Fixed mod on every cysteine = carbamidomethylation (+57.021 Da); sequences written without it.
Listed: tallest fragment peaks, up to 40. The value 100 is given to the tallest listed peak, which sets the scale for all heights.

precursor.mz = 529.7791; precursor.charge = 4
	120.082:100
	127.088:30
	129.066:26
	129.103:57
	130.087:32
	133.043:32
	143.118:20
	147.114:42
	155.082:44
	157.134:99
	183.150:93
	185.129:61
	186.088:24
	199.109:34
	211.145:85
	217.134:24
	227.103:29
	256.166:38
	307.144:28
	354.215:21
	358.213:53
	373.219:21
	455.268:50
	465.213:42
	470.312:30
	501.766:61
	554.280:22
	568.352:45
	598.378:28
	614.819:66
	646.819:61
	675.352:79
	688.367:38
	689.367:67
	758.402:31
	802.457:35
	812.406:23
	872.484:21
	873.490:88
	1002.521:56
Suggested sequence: PLFPIAGQPM(ox)VHHPISACK
Confidence: 0.95
Formula: C96H150N26O24S2 | Monoisotopic mass: 2115.0758 Da | Precursor mass error: +5.4 ppm | Share of listed intensity explained: 48% | Bonds covered: 10 of 18 | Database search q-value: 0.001 | Observed mass: 2115.087 Da | Order not shown by the fragments: P1-L2, A6-Q8, P9-H12, P14-I15, S16-A17
What each peak is: 120.082 = imm. F; 129.103 = y1-H2O; 130.087 = y1-NH3; 133.043 = imm. C(cam); 147.114 = y1; 183.150 = a2; 211.145 = b2; 307.144 = y2; 358.213 = b3; 455.268 = b4; 465.213 = y4; 568.352 = b5; 614.819 = y11-CH4SO^2; 646.819 = y11^2; 675.352 = y6; 812.406 = y7

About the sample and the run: Biological source: Arabidopsis thaliana. The sample: strain: Col-0; genotype: wild type; material: seedlings (cotyledons); treatment: none (no lincomycin); time: 6 days after sowing; extract: soluble protein fraction. Proteolysis was carried out with trypsin. Acquisition was done on Q Exactive.